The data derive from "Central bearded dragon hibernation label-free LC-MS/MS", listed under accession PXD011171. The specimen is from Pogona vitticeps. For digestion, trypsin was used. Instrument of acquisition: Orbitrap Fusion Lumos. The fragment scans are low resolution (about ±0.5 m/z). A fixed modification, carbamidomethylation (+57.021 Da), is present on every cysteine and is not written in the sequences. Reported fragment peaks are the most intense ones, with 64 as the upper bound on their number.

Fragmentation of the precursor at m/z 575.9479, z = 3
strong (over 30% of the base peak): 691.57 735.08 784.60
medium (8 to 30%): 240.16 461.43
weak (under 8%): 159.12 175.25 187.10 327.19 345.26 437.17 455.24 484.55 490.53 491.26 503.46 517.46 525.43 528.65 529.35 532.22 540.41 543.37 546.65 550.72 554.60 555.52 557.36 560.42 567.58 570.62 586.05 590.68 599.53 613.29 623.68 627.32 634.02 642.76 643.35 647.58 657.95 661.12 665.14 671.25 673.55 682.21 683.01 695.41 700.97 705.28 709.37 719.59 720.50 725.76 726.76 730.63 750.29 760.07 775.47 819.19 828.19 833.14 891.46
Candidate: ASVSPSSGFRSQSWSR
Certainty: 99%
Elemental formula: C73H112N24O25; Theoretical neutral mass: 1724.8230 Da; Bond coverage: 7 of 15; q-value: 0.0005; Observed mass: 1724.822 Da
Fragment matches: 240.16: b3-H2O | 327.19: b4-H2O | 345.26: b4 | 461.43: y12³⁺ | 529.35: b6 | 599.53: y10²⁺ | 673.55: b8 | 691.57: y12²⁺ | 735.08: y13²⁺ | 750.29: y6 | 784.60: y14²⁺ | 828.19: y15²⁺